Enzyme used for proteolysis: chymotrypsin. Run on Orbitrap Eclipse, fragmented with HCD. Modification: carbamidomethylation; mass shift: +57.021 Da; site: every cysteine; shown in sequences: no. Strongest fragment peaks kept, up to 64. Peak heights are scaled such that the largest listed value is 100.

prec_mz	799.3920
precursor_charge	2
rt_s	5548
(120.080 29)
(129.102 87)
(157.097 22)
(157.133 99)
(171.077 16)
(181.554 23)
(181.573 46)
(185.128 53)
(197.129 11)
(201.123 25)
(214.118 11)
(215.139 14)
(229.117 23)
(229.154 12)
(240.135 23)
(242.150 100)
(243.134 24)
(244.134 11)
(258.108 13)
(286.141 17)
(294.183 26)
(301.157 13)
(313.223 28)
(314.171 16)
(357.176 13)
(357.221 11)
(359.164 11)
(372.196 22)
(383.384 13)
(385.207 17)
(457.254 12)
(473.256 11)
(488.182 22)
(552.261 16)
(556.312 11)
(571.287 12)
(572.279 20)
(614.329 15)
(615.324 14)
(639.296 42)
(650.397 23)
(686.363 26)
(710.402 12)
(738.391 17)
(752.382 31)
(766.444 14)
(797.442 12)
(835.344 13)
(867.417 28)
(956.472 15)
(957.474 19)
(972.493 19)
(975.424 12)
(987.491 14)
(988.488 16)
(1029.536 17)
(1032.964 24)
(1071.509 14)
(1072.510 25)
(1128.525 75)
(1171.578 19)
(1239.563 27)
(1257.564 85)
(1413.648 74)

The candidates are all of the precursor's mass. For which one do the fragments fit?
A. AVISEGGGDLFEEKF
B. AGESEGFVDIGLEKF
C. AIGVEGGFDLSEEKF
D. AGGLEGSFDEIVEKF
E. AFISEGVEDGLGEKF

Candidate C, AIGVEGGFDLSEEKF. Matched b and y ions: 2 for A, 2 for B, 11 for C, 2 for D and 1 for E.

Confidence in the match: 0.99
Explained peaks: y2 294.18 | y4 552.26 | y5 639.30 | y6 752.38 | y7 867.42 | y9 1071.51 | y10 1128.53 | y11 1257.56 | y13 1413.65 | b2 185.13 | b3 242.15 | y11-H2O 1239.56 | a2 157.13 | int(GV-CO) 129.10 | int(GV) 157.10 | int(LS) 201.12 | int(VE) 229.12 | int(GVE) 286.14 | F immonium 120.08